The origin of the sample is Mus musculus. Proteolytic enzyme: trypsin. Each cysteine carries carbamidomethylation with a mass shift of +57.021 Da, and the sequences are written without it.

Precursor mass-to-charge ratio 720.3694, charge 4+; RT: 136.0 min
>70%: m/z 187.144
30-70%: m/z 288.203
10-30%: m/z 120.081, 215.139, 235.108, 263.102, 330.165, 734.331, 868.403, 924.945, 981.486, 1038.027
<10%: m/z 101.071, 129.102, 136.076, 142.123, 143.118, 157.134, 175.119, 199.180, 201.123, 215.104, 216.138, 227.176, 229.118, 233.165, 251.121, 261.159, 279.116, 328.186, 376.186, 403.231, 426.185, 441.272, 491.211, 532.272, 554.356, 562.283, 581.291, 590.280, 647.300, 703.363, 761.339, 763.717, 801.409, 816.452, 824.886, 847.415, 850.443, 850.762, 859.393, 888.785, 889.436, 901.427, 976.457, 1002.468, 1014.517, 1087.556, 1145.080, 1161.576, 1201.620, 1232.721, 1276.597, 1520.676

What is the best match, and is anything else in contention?
TLDFIDVLLLSKDEDGKELSDEDIR - 99%

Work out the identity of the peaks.
175.119 y1, 288.203 y2, 403.231 y3, 532.272 y4, 647.300 y5, 734.331 y6, 847.415 y7, 976.457 y8, 1161.576 y10, 581.291 y10(2+), 1276.597 y11, 1520.676 y13, 824.886 y14(2+), 868.403 y15(2+), 924.945 y16(2+), 981.486 y17(2+), 1038.027 y18(2+), 1087.556 y19(2+), 1145.080 y20(2+), 763.717 y20(3+), 1201.620 y21(2+), 801.409 y21(3+), 850.443 y22(3+), 888.785 y23(3+), 215.139 b2, 330.165 b3, 859.393 y15-H2O(2+), 187.144 a2, 199.180 LL-CO internal, 201.123 LS internal, 215.104 DV internal, 227.176 LL internal, 229.118 LD internal, 233.165 FI-CO internal, 235.108 DF-CO internal, 261.159 FI internal, 263.102 DF internal, 328.186 IDV internal, 376.186 LDF internal, 441.272 IDVL internal, 491.211 DFID internal, 120.081 imm(F)

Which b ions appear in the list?
b2 and b3.